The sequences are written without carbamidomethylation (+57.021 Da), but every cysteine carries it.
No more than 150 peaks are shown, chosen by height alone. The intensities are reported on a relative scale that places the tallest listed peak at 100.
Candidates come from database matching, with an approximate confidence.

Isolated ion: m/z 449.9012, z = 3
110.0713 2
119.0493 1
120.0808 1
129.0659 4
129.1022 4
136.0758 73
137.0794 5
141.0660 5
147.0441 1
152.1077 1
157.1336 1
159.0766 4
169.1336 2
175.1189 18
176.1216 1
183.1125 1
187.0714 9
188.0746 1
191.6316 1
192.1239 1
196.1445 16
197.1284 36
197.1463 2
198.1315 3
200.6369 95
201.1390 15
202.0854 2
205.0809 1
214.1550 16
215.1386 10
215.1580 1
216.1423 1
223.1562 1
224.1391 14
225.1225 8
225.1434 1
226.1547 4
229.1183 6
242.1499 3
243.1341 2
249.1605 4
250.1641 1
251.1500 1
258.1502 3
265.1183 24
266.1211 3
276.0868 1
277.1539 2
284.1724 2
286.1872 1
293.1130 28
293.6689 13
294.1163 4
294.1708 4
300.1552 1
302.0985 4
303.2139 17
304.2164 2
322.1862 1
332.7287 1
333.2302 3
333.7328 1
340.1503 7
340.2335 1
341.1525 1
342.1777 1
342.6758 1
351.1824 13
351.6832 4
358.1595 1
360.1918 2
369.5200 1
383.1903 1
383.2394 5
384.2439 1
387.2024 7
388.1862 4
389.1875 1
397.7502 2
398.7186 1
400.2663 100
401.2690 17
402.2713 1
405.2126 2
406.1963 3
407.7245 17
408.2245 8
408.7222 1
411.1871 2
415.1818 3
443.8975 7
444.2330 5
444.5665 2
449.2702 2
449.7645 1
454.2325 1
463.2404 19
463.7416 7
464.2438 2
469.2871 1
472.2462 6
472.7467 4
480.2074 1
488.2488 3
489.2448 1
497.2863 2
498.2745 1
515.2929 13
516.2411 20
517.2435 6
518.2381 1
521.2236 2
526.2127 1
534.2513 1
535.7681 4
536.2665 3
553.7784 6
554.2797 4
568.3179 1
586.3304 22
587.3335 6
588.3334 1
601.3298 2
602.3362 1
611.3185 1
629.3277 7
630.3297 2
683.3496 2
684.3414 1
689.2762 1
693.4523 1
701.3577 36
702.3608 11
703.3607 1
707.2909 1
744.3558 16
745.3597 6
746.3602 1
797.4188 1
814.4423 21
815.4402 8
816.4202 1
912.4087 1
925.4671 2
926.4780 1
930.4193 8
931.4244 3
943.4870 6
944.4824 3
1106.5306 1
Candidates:
1) QLYELDADPKR, 0.99
Modified residues: none; Molecular formula: C59H94N16O20; Calculated mass: 1346.6830 Da; Matched intensity: 87%; Observed mass: 1346.682 Da; Order not shown by the fragments: Q1-L2
Interpreted peaks:
  136.0758 imm. Y
  137.0794 imm. Y 13C
  159.0766 int DA-CO
  175.1189 y1
  176.1216 y1 13C
  187.0714 int DA
  188.0746 int DA 13C
  192.1239 y3-NH3++
  200.6369 y3++
  201.1390 y3++ 13C
  214.1550 a2
  215.1386 int EL-CO
  215.1580 a2 13C
  216.1423 int EL-CO 13C
  224.1391 b2-H2O
  225.1225 b2-NH3
  225.1434 b2-H2O 13C
  226.1547 int PK
  229.1183 int LD
  242.1499 b2
  243.1341 int EL
  249.1605 int LY-CO
  250.1641 int LY-CO 13C
  258.1502 y4++
  265.1183 int YE-CO
  266.1211 int YE-CO 13C
  277.1539 int LY
  286.1872 y2-NH3
  293.1130 int YE
  293.6689 y5++
  294.1163 int YE 13C
  294.1708 y5++ 13C
  300.1552 int LDA
  302.0985 int DAD
  303.2139 y2
  304.2164 y2 13C
  340.1503 int ELD-H2O
  341.1525 int ELD-H2O 13C
  342.1777 y6-H2O++
  351.1824 y6++
  351.6832 y6++ 13C
  358.1595 int ELD
  369.5200 y9+++
  383.2394 y3-NH3
  384.2439 y3-NH3 13C
  387.2024 b3-H2O
  388.1862 b3-NH3
  389.1875 b3-NH3 13C
  398.7186 y7-H2O++
  400.2663 y3
  401.2690 y3 13C
  402.2713 y3 13C2
  405.2126 b3
  406.1963 int LYE
  407.7245 y7++
  408.2245 y7++ 13C
  408.7222 y7++ 13C2
  415.1818 int LDAD
  443.8975 prec-H2O+++
  444.2330 prec-H2O+++ 13C
  444.5665 prec-H2O+++ 13C2
  463.2404 y8-H2O++
  463.7416 y8-H2O++ 13C
  464.2438 y8-H2O++ 13C2
  472.2462 y8++
  472.7467 y8++ 13C
  497.2863 y4-H2O
  515.2929 y4
  516.2411 b4-H2O
  517.2435 b4-H2O 13C
  521.2236 int YELD
  534.2513 b4
  553.7784 y9++
  554.2797 y9++ 13C
  568.3179 y5-H2O
  586.3304 y5
  587.3335 y5 13C
  588.3334 y5 13C2
  629.3277 b5-H2O
  630.3297 b5-H2O 13C
  683.3496 y6-H2O
  701.3577 y6
  702.3608 y6 13C
  703.3607 y6 13C2
  744.3558 b6-H2O
  745.3597 b6-H2O 13C
  746.3602 b6-H2O 13C2
  797.4188 y7-NH3
  814.4423 y7
  815.4402 y7 13C
  925.4671 y8-H2O
  926.4780 y8-H2O 13C
  930.4193 b8-H2O
  931.4244 b8-H2O 13C
  943.4870 y8
  944.4824 y8 13C

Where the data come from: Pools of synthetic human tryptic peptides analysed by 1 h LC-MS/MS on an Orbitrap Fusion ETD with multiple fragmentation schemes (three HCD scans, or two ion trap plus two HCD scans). Experimental condition: run type: standard. The peptide ions were fragmented by HCD. These are synthetic peptides, not a digest.